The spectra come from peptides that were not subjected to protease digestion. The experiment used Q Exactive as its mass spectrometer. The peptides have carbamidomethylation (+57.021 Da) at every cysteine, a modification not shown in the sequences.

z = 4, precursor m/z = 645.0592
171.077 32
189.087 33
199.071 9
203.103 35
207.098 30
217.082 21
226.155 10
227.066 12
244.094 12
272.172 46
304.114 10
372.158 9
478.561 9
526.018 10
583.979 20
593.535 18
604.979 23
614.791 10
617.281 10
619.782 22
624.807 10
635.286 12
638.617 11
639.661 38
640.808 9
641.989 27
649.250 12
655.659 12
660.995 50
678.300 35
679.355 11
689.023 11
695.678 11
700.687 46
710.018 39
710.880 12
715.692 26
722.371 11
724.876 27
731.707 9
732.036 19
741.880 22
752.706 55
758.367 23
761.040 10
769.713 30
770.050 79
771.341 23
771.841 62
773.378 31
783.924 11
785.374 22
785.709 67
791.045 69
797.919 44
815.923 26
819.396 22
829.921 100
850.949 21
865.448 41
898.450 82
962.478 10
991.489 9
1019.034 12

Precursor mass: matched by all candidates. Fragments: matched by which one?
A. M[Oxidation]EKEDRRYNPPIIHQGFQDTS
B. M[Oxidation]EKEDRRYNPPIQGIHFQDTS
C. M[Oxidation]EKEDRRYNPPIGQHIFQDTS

A, sequence M[Oxidation]EKEDRRYNPPIIHQGFQDTS.

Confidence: very high, 99%
Peak identities:
207.098  y2
649.250  b5
619.782  b9²⁺
773.378  b12²⁺
829.921  b13²⁺
898.450  b14²⁺
962.478  b15²⁺
641.989  b15³⁺
660.995  b16³⁺
710.018  b17³⁺
752.706  b18³⁺
791.045  b19³⁺
189.087  y2-H2O
304.114  y3-H2O
640.808  precursor-NH3⁴⁺